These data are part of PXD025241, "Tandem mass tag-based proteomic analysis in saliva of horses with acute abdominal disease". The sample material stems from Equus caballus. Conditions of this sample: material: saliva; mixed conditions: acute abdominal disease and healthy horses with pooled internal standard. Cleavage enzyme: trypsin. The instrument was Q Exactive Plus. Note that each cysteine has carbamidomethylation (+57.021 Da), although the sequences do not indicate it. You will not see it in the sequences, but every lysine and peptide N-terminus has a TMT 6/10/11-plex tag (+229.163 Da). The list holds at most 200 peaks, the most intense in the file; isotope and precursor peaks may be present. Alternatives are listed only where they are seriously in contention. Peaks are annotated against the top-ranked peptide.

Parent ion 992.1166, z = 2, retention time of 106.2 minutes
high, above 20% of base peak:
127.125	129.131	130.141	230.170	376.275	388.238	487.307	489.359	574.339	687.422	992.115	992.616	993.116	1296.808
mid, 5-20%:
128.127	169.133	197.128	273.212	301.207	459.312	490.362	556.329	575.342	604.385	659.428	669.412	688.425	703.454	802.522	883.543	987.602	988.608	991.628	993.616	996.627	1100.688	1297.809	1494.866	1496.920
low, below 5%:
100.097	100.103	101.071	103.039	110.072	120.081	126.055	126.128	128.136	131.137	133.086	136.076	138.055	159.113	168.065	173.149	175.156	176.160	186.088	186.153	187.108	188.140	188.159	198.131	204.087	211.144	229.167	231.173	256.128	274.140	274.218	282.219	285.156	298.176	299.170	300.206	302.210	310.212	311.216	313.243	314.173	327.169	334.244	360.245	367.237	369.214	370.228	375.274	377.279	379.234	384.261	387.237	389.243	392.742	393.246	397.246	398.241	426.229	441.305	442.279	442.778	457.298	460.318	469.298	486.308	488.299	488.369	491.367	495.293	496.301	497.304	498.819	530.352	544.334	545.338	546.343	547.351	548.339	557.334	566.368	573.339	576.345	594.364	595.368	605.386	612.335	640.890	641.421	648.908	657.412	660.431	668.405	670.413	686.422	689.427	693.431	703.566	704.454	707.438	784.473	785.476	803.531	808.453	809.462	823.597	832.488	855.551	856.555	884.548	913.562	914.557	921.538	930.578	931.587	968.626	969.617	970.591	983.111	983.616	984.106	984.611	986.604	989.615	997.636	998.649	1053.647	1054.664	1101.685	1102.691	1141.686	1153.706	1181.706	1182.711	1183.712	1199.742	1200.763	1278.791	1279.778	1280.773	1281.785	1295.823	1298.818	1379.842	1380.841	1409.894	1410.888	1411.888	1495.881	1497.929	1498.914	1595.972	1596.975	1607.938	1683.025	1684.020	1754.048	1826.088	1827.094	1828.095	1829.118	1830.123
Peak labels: y1 +K = 376.275, y2 +L = 489.359, y3 +D = 604.385, y4 +V = 703.454, y5 +V = 802.522, y6 +Q = 930.578, y7 +G = 987.602, y8 +I = 1100.688, y10 +PV = 1296.808, y10++ = 648.908, y11 +L = 1409.894, y12 +S = 1496.920, y14 +SV = 1683.025, b1 +A = 301.207, b2 +S = 388.238, b3 +V = 487.307, b4 +S = 574.339, b5 +L = 687.422, b6 +P = 784.473, b7 +V = 883.543, b8 +I = 996.627, b9 +G = 1053.647, b10 +Q = 1181.706, b11 +V = 1280.773, b12 +V = 1379.842, b13 +D = 1494.866, y4-NH3 = 686.422, y10-H2O = 1278.791, y10-NH3 = 1279.778, b2-H2O = 370.228, b3-H2O = 469.298, b4-H2O = 556.329, b5-H2O = 669.412, a1 = 273.212, a2 = 360.245, a3 = 459.312, a4 = 546.343, a5 = 659.428, a7 = 855.551, a8 = 968.626, a10 = 1153.706, p-H2O++ = 983.111, p++ = 992.115, SV-CO internal = 159.113, PV-CO internal = 169.133, GQ internal = 186.088, SV internal = 187.108, PV internal = 197.128, LP internal = 211.144, SVS-H2O internal = 256.128, SVS internal = 274.140, GQV internal = 285.156, SLP internal = 298.176, IGQ internal = 299.170, LPV internal = 310.212, VVD internal = 314.173, VSLP internal = 397.246, VIGQ internal = 398.241, PVIGQ internal = 495.293, PVIGQV internal = 594.364, imm(Q) = 101.071, cleaved tag = 230.170, reporter ion = 126.128, reporter ion = 127.125, reporter ion = 128.127, reporter ion = 128.136, reporter ion = 129.131, reporter ion = 130.141, reporter ion = 131.137, PV internal isotope = 198.131, cleaved tag isotope = 231.173, a1 isotope = 274.218, b1 isotope = 302.210, LPV internal isotope = 311.216, y1 isotope = 377.279, b2 isotope = 389.243, a3 isotope = 460.318, y2 isotope = 490.362, y2 2nd isotope = 491.367, PVIGQ internal isotope = 496.301, PVIGQ internal 2nd isotope = 497.304, a4 isotope = 547.351, b4-H2O isotope = 557.334, b4 isotope = 575.342, b4 2nd isotope = 576.345, PVIGQV internal isotope = 595.368, y3 isotope = 605.386, a5 isotope = 660.431, b5-H2O isotope = 670.413, b5 isotope = 688.425, b5 2nd isotope = 689.427, y4 isotope = 704.454, b6 isotope = 785.476, y5 isotope = 803.531, a7 isotope = 856.555, b7 isotope = 884.548, y6 isotope = 931.587, p-H2O++ isotope = 983.616, y7 isotope = 988.608, y7 2nd isotope = 989.615, p++ isotope = 992.616, p++ 2nd isotope = 993.116, p++ 3rd isotope = 993.616, b8 isotope = 997.636, y8 isotope = 1101.685, y8 2nd isotope = 1102.691, b10 isotope = 1182.711, b10 2nd isotope = 1183.712, b11 isotope = 1281.785, y10 isotope = 1297.809, y10 2nd isotope = 1298.818, b12 isotope = 1380.841, y11 isotope = 1410.888, y11 2nd isotope = 1411.888, b13 isotope = 1495.881, y12 isotope = 1497.929, y14 isotope = 1684.020
Call: ASVSLPVIGQVVDLK (prob. 99%)
Mods: only the fixed ones; Formula: C85[13C]8H161N19[15N]2O25; Error: +0.2 ppm; Share of listed intensity explained: 91%; Bond coverage: 14 of 14; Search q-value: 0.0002; Measured neutral mass: 1982.219 Da; Specificity: one end was not made by the enzyme; Order not fixed by the main ion series: none